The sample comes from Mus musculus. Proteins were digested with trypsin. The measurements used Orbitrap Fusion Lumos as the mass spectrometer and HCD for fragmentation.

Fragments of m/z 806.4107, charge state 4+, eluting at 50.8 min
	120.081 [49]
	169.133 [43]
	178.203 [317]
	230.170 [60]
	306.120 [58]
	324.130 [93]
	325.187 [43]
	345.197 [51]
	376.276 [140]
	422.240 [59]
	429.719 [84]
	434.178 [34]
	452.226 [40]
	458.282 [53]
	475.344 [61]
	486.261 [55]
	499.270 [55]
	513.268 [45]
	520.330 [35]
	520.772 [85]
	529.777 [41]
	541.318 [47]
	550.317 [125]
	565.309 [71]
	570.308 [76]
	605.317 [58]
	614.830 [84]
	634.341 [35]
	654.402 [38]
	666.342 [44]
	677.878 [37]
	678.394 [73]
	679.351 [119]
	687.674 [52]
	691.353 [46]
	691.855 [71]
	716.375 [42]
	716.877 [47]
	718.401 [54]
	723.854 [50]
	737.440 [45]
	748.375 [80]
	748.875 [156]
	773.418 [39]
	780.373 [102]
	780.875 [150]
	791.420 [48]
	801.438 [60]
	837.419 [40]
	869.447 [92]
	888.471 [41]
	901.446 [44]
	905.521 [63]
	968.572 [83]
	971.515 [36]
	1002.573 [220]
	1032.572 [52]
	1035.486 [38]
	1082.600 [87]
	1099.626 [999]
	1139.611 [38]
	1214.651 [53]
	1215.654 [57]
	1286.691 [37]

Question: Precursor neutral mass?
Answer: Using (m/z − 1.00728) × 4, the mass is 3221.614 Da.

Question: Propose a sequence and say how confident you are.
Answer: [TMT6plex]-DLM[Oxidation]LM[Oxidation]SHLQDNIQHADPPVQILYNR (very high)

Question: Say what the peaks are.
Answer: intact tag at 230.17, int(HAD) at 324.13, int(PVQ) at 325.19, b1 at 345.20, int(PPVQ) at 422.24, y3 at 452.23, b2 at 458.28, b3-CH4SO at 541.32, y9^2+ at 550.32, y4 at 565.31, b3 at 605.32, y11-H2O^2+ at 634.34, b4-CH4SO at 654.40, y5 at 678.39, b4 at 718.40, b11^2+ at 780.37, b11^2+ 13C at 780.88, b5-CH4SO at 801.44, b6-CH4SO at 888.47, y7 at 905.52, y8 at 1002.57, y9-NH3 at 1082.60, y9 at 1099.63, y10 at 1214.65, y10 13C at 1215.65